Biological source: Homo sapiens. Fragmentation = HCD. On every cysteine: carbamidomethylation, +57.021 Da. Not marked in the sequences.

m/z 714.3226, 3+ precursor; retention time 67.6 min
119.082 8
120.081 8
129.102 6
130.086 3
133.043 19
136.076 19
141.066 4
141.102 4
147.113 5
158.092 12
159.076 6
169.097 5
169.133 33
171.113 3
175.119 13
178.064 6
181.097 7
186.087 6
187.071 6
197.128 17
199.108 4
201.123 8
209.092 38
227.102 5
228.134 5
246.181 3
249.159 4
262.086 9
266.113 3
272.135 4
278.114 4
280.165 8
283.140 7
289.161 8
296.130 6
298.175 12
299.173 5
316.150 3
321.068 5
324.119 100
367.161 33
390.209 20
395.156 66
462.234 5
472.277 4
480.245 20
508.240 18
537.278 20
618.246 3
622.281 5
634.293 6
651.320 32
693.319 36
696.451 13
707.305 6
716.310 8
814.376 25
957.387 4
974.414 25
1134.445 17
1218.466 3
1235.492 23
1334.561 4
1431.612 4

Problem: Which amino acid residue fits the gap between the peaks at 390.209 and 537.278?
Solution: A difference of 147.069 is observed; it matches phenylalanine (F), residue mass 147.068.

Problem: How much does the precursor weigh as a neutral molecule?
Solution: Neutral mass = 3 × (m/z − 1.00728) = 2139.946 Da.

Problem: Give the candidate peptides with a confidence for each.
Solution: {"QPDAINAPVTCCYNFTNR": 0.99}

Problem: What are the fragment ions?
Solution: Imm-F = 120.081 | Imm-C(cam) = 133.043 | Imm-Y = 136.076 | internal AP-CO = 141.102 | y1-NH3 = 158.092 | internal DA-CO = 159.076 | internal AP = 169.097 | internal PV-CO = 169.133 | y1 = 175.119 | internal NA = 186.087 | internal DA = 187.071 | internal PV = 197.128 | internal VT = 201.123 | b2-NH3 = 209.092 | internal IN = 228.134 | internal TC = 262.086 | y2-NH3 = 272.135 | internal YN = 278.114 | internal PVT-H2O = 280.165 | internal NAP = 283.140 | y2 = 289.161 | internal PVT = 298.175 | internal AIN = 299.173 | internal CC = 321.068 | b3-NH3 = 324.119 | y3 = 390.209 | b4-NH3 = 395.156 | b5-NH3 = 508.240 | y4 = 537.278 | y9^2 = 618.246 | b6-NH3 = 622.281 | y5-NH3 = 634.293 | y5 = 651.320 | b7-NH3 = 693.319 | y11-H2O^2 = 707.305 | y11^2 = 716.310 | y6 = 814.376 | y7-NH3 = 957.387 | y7 = 974.414 | y8 = 1134.445 | y9-NH3 = 1218.466 | y9 = 1235.492 | y10 = 1334.561 | y11 = 1431.612

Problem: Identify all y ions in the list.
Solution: y1, y2, y3, y4, y5, y6, y7, y8, y9, y10 and y11.

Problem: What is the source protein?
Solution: C-C motif chemokine 2 (CCL2, P13500), residues 24 to 41.